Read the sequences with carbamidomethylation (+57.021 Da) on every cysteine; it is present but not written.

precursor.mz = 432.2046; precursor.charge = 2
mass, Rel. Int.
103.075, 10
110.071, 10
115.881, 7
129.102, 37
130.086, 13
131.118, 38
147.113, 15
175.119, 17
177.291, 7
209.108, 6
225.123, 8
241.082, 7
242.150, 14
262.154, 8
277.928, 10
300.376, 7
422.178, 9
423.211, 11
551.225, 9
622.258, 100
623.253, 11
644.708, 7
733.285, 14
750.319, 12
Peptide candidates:
1) LQAECSR 99%
PTMs: only the fixed ones; Precursor error: -2.4 ppm; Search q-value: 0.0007; Taxon: Homo sapiens; Precursor neutral mass: 862.395 Da; Residues whose order the peaks leave open: none
Fragment matches: 175.119 is y1 | 225.123 is b2-17 | 242.150 is b2 | 262.154 is y2 | 422.178 is y3 | 551.225 is y4 | 622.258 is y5 | 733.285 is y6-17 | 750.319 is y6

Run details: Source organism: Homo sapiens. Conditions of this sample: run type: fraction series; material: kidney cortex biopsy, pooled; fraction: gel slice 12. Proteolysis was carried out with trypsin. Data were collected on Q Exactive HF.